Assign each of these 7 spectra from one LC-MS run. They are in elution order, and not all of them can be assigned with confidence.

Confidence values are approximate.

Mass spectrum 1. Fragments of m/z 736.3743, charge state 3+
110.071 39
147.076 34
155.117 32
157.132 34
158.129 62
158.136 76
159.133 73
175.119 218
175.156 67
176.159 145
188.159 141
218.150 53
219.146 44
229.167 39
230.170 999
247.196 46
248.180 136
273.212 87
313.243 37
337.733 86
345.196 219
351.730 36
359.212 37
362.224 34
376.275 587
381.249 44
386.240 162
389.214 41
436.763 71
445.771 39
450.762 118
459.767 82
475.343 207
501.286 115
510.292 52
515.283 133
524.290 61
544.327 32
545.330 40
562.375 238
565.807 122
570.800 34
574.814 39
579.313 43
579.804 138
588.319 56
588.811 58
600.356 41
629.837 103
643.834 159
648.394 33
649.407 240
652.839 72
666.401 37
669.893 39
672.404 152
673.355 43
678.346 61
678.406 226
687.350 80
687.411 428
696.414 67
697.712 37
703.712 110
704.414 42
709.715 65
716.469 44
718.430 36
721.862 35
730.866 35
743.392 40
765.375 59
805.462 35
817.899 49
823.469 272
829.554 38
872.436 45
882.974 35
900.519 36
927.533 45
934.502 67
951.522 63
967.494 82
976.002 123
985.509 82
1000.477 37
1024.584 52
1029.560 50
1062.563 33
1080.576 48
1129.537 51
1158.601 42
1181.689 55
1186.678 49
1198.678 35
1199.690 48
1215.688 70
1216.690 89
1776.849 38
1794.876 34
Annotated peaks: y1 +K(tmt) 376.275, y2 +V 475.343, y3 +S 562.375, y4 +S 649.407, y6 +SS 823.469, y7 +Q 951.522, y8 +E 1080.576, b1 +(tmt)-D 345.196, b2²⁺ +K(tmt) 351.730, y5-H2O 718.430, y6-H2O 805.462, y7-NH3 934.502, y8-H2O 1062.563, y12-H3PO4²⁺ 882.974, b3-H3PO4²⁺ 386.240, b4-H3PO4 900.519, b4-H3PO4²⁺ 450.762, b5-H3PO4 1029.560, b5-H3PO4²⁺ 515.283, b6-H3PO4 1158.601, b6-H3PO4²⁺ 579.804, b7-H3PO4²⁺ 643.834, b8-H3PO4²⁺ 687.350, b9-H3PO4²⁺ 730.866, b11-H3PO4²⁺ 817.899, p-H3PO4³⁺ 703.712, intact tag 230.170
Proposed peptide: (tmt)-DK(tmt)S(ph)EEEQSSSSVK(tmt) (high, 99%)
Measured neutral mass: 2206.101 Da
Residues the ladder does not order: S3-E5

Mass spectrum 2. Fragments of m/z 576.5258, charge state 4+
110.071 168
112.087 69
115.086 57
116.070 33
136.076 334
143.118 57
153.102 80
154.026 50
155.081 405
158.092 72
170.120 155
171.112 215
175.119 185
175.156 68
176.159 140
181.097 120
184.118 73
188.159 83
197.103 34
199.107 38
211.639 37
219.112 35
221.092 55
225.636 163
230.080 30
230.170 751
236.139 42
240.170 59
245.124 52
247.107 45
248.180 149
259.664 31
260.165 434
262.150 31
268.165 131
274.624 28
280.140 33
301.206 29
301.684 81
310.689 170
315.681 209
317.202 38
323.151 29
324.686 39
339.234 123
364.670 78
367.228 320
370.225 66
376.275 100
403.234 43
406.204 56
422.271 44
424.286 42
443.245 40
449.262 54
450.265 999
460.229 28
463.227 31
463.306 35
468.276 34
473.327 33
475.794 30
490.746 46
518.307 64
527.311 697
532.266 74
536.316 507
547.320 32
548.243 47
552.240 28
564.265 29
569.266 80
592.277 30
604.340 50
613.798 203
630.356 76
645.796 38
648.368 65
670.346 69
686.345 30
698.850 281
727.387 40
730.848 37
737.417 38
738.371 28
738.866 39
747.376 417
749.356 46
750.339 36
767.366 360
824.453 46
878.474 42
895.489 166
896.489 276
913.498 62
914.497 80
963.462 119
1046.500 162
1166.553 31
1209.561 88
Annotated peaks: y1 +R 175.119, y2 +S 262.150, y4 +GS 406.204, y5 +Y 569.266, y7 +PT 767.366, y9²⁺ +GR 490.746, y10²⁺ +M(ox) 564.265, y11²⁺ +Y 645.796, y13²⁺ +GI 730.848, b1 +(tmt)-H 367.228, b1²⁺ 184.118, b2 +T(ph) 548.243, b2²⁺ 274.624, b3²⁺ +P 323.151, y1-NH3 158.092, y2-NH3 245.124, y5-NH3 552.240, y7-H2O 749.356, y7-NH3 750.339, y9-NH3 963.462, y10-CH4SO²⁺ 532.266, y11-CH4SO²⁺ 613.798, y13-CH4SO²⁺ 698.850, b2-H3PO4 450.265, b2-H3PO4²⁺ 225.636, b3-H3PO4 547.320, b4-H3PO4 648.368, b4-H3PO4²⁺ 324.686, b4-H2O²⁺ 364.670, a1 339.234, int. PGI 268.165, imm. H 110.071, imm. R-NH3 112.087, imm. Y 136.076, intact tag 230.170
Proposed peptide: (tmt)-HT(ph)PTPGIYM(ox)GRPTYGSSR (high, 98%)
Measured neutral mass: 2302.074 Da
Residues the ladder does not order: T4-P5, G6-I7, G10-R11, P12-T13, G15-S16

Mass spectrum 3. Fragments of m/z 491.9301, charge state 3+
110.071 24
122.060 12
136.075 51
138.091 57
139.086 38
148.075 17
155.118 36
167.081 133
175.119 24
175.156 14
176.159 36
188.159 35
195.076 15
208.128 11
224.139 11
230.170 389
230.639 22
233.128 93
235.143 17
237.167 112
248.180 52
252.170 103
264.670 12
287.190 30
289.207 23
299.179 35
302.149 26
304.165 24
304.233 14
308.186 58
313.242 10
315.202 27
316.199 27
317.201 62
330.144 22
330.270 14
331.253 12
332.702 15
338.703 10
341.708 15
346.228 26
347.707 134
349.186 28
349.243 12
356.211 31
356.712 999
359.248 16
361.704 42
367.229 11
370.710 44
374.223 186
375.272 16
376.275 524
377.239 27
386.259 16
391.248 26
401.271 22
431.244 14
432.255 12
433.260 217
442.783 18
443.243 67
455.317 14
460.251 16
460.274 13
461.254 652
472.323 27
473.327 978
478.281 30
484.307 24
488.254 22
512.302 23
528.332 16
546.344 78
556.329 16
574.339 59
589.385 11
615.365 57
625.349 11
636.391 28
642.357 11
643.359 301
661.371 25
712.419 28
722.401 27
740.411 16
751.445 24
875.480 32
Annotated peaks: y1 +K(tmt) 376.275, y2 +P 473.327, y2²⁺ 237.167, y3 +Y 636.391, y4²⁺ +P 367.229, b1 +(tmt)-S 317.201, b2 +G 374.223, b3 +S 461.254, b4 +I 574.339, y1-NH3 359.248, y2-H2O 455.317, b2-H2O 356.211, b3-H2O 443.243, b4-H2O 556.329, b5-H3PO4 643.359, b6-H3PO4 740.411, a1 289.207, a2 346.228, a3 433.260, a4 546.344, imm. Y 136.075, intact tag 230.170
Proposed peptide: (tmt)-SGSIS(ph)PYPK(tmt) (high, 99%)
Measured neutral mass: 1472.768 Da
Residues the ladder does not order: none

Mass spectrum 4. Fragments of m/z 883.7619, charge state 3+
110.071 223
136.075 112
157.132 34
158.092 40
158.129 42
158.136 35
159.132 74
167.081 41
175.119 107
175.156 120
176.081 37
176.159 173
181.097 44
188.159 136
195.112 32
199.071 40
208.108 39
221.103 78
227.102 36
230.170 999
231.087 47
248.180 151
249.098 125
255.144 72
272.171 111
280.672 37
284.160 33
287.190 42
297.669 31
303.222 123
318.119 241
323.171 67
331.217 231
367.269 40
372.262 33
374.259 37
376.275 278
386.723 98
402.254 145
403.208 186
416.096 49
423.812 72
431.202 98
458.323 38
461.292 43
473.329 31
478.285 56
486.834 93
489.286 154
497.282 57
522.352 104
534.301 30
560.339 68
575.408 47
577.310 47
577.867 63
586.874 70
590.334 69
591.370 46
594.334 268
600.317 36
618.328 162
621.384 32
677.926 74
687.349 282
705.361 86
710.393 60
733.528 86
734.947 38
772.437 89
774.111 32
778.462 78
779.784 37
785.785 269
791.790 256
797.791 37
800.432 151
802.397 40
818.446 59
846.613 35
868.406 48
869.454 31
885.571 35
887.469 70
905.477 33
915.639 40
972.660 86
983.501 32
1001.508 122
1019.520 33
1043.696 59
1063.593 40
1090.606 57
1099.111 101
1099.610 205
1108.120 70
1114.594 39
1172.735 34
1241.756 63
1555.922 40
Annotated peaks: y1 +K(tmt) 376.275, y2 +K(tmt) 733.528, y2²⁺ 367.269, y3 +I 846.613, y3²⁺ 423.812, b1 +(tmt)-T 331.217, b2 +A 402.254, b3 +S 489.286, b4 +E 618.328, b5 +S 705.361, b6 +I 818.446, y4-H3PO4 915.639, y4-H3PO4²⁺ 458.323, y5-H3PO4 972.660, y5-H3PO4²⁺ 486.834, y6-H3PO4 1043.696, y6-H3PO4²⁺ 522.352, y7-H3PO4 1172.735, y7-H3PO4²⁺ 586.874, b4-H2O 600.317, b5-H2O 687.349, b6-H2O 800.432, b7-H3PO4 887.469, b8-H3PO4 1001.508, b9-H3PO4 1114.594, a1 303.222, a2 374.259, a3 461.292, a4 590.334, intact tag 230.170
Proposed peptide: (tmt)-TASESIS(ph)NLS(ph)EAGS(ph)IK(tmt)K(tmt) (low, 60%); alternatively another sequence or form (low, 40%)
Measured neutral mass: 2648.264 Da

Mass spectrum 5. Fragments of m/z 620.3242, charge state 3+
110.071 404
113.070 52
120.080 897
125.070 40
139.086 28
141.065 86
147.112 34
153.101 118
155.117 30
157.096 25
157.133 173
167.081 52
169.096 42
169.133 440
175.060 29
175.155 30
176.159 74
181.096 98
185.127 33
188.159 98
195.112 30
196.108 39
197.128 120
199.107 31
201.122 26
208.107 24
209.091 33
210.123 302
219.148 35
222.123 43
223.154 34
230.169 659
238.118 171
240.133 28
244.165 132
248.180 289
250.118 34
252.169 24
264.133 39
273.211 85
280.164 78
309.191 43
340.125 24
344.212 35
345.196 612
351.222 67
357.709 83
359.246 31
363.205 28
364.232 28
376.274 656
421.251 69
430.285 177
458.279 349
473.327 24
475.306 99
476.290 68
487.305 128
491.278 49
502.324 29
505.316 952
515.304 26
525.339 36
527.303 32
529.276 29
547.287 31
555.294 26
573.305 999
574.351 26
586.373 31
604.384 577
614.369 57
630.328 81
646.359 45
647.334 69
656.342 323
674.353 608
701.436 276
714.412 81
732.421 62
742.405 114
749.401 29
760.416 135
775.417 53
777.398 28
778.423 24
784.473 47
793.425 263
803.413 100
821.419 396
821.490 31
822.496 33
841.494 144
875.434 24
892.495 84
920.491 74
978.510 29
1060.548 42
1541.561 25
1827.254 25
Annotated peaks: y1 +K(tmt) 376.274, y2 +E 505.316, y3 +V 604.384, y4 +P 701.436, y4²⁺ 351.222, b1 +(tmt)-D 345.196, b2 +I 458.279, b3 +N(deam) 573.305, y1-NH3 359.246, y2-H2O 487.305, y3-H2O 586.373, y5-H2O 784.473, y6-H2O 841.494, y6-H2O²⁺ 421.251, b3-H2O 555.294, b4-H3PO4 656.342, b5-H3PO4 803.413, b8-H3PO4 1060.548, a2 430.285, int. VG 157.096, int. PV-CO 169.133, int. TP-H2O 181.096, int. PV 197.128, int. TP 199.107, imm. F 120.080, intact tag 230.169
Proposed peptide: (tmt)-DIN(deam)T(ph)FVGTPVEK(tmt) (medium, 70%); alternatively another sequence or form (very low, 30%)
Measured neutral mass: 1857.951 Da

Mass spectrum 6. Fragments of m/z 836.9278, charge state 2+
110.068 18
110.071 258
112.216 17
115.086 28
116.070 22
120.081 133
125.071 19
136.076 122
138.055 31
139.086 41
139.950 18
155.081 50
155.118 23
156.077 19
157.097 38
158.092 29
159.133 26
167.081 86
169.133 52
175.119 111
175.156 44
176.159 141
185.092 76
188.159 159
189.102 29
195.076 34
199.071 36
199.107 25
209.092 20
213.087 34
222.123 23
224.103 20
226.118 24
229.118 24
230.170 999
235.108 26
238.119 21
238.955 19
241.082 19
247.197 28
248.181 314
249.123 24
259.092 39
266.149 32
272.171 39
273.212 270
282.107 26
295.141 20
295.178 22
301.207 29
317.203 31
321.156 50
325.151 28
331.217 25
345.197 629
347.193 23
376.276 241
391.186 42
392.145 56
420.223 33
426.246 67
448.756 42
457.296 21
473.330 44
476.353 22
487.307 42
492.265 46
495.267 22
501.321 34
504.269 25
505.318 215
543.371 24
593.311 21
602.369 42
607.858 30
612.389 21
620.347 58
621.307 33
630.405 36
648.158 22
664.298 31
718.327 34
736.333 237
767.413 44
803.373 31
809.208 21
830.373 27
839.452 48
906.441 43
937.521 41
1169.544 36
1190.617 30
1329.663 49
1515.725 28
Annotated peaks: y1 +K(tmt) 376.276, y2 +E 505.318, y3 +D 620.347, y4 +F 767.413, y6 +VA 937.521, b1 +(tmt)-N(deam) 345.197, b2 +F 492.265, b3 +E 621.307, b4 +D 736.333, b6 +VA 906.441, y2-H2O 487.307, b4-H2O 718.327, a1 317.203, a3 593.311, int. FED 392.145, imm. F 120.081, intact tag 230.170
Proposed peptide: (tmt)-N(deam)FEDVAFDEK(tmt) (high, 99%)
Measured neutral mass: 1671.841 Da
Residues the ladder does not order: V5-A6

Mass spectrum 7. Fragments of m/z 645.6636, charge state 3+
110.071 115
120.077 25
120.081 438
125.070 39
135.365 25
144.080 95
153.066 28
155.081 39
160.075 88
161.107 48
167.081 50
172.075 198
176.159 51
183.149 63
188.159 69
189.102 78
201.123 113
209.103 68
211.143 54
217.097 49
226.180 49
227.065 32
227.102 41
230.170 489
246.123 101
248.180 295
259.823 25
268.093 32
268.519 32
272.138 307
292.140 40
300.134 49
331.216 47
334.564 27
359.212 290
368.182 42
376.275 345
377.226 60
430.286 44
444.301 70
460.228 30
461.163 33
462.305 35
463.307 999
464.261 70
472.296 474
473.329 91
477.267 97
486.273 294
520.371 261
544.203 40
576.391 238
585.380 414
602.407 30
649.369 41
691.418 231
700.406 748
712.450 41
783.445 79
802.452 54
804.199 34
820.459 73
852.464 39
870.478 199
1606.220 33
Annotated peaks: y1 +K(tmt) 376.275, y2 +S 463.307, y3 +L 576.391, y4 +D 691.418, y5 +E 820.459, b1 +(tmt)-E 359.212, b2 +L 472.296, b3 +L 585.380, b4 +D 700.406, y5-H2O 802.452, b5-H2O 783.445, b6-H3PO4 870.478, a1 331.216, a2 444.301, int. LS 201.123, imm. F 120.081, intact tag 230.170
Proposed peptide: (tmt)-ELLDTS(ph)FEDLSK(tmt) (low, 60%); alternatively (tmt)-ELLDT(ph)SFEDLSK(tmt) (very low, 35%)
Positional isomers that this scan does not fully resolve.
Measured neutral mass: 1933.969 Da

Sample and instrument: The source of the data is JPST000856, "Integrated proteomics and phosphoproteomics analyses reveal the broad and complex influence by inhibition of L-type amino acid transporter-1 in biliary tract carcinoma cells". The sample analysed here came from Homo sapiens. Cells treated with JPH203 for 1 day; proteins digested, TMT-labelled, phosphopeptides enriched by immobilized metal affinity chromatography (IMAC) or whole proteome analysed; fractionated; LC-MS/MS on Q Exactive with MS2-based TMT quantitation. Protease for the digest: trypsin. Which instrument? Q Exactive.